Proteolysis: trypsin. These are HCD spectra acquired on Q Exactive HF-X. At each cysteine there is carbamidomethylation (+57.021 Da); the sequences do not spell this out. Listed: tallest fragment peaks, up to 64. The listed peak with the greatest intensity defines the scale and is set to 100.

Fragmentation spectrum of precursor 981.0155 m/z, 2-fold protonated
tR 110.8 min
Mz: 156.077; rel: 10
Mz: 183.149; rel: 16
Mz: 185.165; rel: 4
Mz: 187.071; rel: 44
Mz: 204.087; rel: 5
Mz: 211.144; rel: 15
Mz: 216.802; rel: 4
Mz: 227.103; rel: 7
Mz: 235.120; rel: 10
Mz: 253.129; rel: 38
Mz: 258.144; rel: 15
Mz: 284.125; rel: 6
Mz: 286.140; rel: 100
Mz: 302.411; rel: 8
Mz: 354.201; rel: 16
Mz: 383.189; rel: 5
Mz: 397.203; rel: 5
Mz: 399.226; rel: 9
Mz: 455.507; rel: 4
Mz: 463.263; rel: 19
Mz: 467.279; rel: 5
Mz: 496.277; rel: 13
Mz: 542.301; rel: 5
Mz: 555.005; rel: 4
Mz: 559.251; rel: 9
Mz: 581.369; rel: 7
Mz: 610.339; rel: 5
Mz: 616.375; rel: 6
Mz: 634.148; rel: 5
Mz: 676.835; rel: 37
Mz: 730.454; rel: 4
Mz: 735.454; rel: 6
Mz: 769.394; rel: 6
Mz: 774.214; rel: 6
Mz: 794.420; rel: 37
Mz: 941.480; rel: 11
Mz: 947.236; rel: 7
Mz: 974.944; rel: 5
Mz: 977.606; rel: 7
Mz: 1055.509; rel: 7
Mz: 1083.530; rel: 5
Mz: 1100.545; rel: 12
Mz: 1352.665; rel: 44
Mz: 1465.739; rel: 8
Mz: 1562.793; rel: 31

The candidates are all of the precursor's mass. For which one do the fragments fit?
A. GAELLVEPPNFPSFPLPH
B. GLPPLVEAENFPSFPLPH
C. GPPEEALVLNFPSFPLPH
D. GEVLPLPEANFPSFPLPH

The peptide is GEVLPLPEANFPSFPLPH (D).

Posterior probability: 99%
Ions assigned: 156.077 is y1 | 253.129 is y2 | 463.263 is y4 | 610.339 is y5 | 794.420 is y7 | 941.480 is y8 | 1352.665 is y12 | 676.835 is y12 2+ | 1465.739 is y13 | 1562.793 is y14 | 187.071 is b2 | 286.140 is b3 | 399.226 is b4 | 496.277 is b5 | 235.120 is y2-H2O | 258.144 is a3 | 183.149 is internal LP-CO | 211.144 is internal LP | 227.103 is internal PE | 542.301 is internal PSFPL | 559.251 is internal PEANF